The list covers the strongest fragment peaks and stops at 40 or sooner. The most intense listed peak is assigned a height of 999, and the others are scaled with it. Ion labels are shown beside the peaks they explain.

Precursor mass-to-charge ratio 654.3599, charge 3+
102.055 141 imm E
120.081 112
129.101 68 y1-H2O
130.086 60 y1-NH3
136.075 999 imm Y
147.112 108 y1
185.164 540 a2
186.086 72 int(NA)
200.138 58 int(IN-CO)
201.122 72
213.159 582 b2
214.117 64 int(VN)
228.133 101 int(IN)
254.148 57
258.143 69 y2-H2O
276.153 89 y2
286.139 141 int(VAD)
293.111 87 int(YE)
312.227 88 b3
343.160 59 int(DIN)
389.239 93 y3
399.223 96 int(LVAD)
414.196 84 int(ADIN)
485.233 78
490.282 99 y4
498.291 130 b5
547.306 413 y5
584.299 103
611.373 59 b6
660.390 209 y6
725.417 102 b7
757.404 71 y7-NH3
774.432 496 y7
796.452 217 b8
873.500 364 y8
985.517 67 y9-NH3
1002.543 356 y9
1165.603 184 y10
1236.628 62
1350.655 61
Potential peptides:
1. VLVADINAYEVNLGTLEK (very high)
Chemical formula: C88H145N21O29
Theoretical neutral mass: 1960.0517 Da
Intensity explained: 92%
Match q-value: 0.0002
Protein match: Uncharacterized protein (AXG93_3017s1260, A0A176WJJ2)
Protein positions: 119-136
Species: Marchantia polymorpha
Neutral mass: 1960.058 Da
Order not fixed by the main ion series: V1-L2, A4-D5

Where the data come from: The origin of the sample is Marchantia polymorpha. The protease here was trypsin. For these measurements the instrument was Q Exactive Plus and fragmentation was done by HCD.